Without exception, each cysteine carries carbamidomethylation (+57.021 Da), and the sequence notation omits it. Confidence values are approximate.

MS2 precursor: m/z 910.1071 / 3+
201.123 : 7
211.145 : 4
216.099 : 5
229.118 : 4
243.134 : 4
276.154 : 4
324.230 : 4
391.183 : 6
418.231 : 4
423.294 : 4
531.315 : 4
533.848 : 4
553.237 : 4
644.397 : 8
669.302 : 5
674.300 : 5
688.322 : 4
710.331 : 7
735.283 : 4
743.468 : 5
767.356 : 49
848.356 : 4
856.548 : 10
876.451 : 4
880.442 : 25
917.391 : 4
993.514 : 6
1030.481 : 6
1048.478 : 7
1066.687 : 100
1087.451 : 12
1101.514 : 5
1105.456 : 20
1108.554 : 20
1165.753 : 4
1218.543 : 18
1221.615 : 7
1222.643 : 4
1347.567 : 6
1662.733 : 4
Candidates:
#1 SIN(+0.98)DVEEFIATDTAIDILGFTADEK (prob. 80%)
#2 none of these (prob. 20%)
Fragment assignments:
- y2 +EK, 276.154
- y3 +D, 391.183
- y6 +FTA, 710.331
- y7 +G, 767.356
- y8 +L, 880.442
- y9 +I, 993.514
- y10 +D, 1108.554
- y11 +I, 1221.615
- b2 +SI, 201.123
- b9, 1048.478
- b8-H2O, 917.391
- b9-H2O, 1030.481
- b10-H2O, 1101.514

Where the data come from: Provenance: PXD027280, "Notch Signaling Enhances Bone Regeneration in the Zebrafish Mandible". The biological source of the sample is Danio rerio. Recorded for this sample: material: regenerating mandible tissue. Protease for the digest: trypsin. Source instrument: Q Exactive HF. These are deconvoluted peaks, so an ion of higher charge, the precursor included, can appear at its 1+ m/z.